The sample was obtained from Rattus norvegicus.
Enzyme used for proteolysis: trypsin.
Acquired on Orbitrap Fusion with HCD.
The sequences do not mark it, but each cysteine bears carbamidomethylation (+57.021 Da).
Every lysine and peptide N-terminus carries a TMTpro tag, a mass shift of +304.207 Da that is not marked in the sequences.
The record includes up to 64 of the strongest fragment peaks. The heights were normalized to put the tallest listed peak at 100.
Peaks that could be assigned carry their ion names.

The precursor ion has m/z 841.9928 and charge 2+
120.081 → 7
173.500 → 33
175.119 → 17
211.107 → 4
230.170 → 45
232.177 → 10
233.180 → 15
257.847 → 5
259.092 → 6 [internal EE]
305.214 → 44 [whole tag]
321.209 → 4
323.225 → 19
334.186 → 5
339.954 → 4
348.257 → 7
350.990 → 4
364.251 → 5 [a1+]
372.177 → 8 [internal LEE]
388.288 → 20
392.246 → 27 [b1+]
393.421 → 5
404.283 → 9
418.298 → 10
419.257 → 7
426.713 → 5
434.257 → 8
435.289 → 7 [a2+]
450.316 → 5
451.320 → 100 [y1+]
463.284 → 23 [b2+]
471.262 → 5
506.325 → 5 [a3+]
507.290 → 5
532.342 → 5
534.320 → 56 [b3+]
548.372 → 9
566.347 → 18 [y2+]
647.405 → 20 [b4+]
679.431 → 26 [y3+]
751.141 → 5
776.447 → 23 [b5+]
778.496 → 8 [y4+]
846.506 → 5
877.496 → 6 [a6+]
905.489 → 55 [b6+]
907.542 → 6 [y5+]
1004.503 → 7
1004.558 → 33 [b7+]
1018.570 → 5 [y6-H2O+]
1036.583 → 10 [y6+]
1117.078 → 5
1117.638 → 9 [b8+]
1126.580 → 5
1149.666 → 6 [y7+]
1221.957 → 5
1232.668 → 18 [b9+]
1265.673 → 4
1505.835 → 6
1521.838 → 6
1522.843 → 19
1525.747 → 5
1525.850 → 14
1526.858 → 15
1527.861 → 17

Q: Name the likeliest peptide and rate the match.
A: SAALEEVLDK
Certainty: 0.99